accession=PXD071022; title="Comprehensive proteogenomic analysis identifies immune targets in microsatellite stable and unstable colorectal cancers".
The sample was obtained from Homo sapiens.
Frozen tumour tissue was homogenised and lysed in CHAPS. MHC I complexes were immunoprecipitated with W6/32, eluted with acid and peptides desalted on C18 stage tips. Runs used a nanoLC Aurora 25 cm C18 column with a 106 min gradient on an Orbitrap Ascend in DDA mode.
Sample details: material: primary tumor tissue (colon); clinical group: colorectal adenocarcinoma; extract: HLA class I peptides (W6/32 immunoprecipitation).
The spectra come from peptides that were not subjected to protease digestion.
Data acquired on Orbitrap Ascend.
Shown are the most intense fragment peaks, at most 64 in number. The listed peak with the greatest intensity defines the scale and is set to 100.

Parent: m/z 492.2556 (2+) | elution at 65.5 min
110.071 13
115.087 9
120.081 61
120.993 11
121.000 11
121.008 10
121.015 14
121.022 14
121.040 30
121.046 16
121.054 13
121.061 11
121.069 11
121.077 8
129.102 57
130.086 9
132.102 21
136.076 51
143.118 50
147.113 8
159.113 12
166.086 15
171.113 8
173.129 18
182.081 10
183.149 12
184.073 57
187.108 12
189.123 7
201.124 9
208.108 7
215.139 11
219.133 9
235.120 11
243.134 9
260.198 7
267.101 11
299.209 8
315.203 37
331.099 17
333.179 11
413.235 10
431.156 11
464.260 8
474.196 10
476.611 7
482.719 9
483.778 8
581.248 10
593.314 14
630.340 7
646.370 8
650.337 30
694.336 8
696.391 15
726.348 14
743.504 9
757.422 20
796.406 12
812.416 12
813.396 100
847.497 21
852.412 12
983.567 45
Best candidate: AVYGFMPAK (confidence 99%)
Modified residues: none
Monoisotopic mass: 982.4946 Da
Precursor error: +2.1 ppm
Explained intensity: 39%
Protein: Eukaryotic translation initiation factor 2A (EIF2A, Q9BY44)
Taxon: Homo sapiens
Precursor neutral mass: 982.497 Da
What each peak is: 120.081 immonium F, 129.102 y1-H2O, 130.086 y1-NH3, 136.076 immonium Y, 143.118 a2, 147.113 y1, 171.113 b2, 201.124 y2-NH3, 315.203 y3, 593.314 y5, 650.337 y6, 813.396 y7